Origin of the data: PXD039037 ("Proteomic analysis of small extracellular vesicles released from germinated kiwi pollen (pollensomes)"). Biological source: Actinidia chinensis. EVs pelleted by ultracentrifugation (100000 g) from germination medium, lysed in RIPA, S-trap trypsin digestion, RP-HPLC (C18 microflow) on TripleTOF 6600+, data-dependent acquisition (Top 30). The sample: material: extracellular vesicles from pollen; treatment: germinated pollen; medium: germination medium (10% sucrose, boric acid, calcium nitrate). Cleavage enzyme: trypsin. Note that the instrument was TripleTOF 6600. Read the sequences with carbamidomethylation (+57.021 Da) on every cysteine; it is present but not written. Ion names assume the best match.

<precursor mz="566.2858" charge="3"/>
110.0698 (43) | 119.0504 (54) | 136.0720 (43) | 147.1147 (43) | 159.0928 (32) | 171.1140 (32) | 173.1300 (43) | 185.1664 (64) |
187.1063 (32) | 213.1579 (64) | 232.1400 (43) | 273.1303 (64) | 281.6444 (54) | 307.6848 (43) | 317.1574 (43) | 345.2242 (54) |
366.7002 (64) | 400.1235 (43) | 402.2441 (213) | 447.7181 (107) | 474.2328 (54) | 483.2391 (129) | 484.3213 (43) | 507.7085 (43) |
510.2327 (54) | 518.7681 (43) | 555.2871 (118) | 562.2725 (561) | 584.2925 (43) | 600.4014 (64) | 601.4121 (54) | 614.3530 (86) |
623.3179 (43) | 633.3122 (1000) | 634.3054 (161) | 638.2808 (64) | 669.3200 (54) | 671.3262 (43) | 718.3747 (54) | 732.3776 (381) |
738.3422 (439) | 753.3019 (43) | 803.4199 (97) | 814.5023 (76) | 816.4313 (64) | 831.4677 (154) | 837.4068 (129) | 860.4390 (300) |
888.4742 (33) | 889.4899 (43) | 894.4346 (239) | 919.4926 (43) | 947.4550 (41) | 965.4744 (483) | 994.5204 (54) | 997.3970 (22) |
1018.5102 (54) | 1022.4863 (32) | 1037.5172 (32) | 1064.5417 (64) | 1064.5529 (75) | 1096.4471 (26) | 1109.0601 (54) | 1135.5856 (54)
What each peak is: y6 at 633.3122, y5 at 562.2725, b10 at 965.4744, b7 at 738.3422, y7 at 732.3776, y9 at 860.4390, b9 at 894.4346, y4 at 402.2441, b8 at 837.4068, b10^2 at 483.2391, b9^2 at 447.7181, y8 at 803.4199, y5-NH3^2 at 273.1303, y7^2 at 366.7002, b11 at 1064.5417, y3 at 345.2242, b12 at 1135.5856, y5^2 at 281.6444, b10-H2O^2 at 474.2328, b5 at 510.2327, imm(H) at 110.0698, y2 at 232.1400, y6^2 at 317.1574, b6 at 623.3179, y14-H2O^2 at 671.3262, b10-H2O at 947.4550, AV internal at 171.1140
Potential peptides:
1. THVGDLDVGAVACGLGR [99%]
Modified residues: only the fixed ones | Precursor error: -0.4 ppm | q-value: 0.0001 | Taxon: Actinidia chinensis | Residues the ladder does not order: T1-D5, G16-R17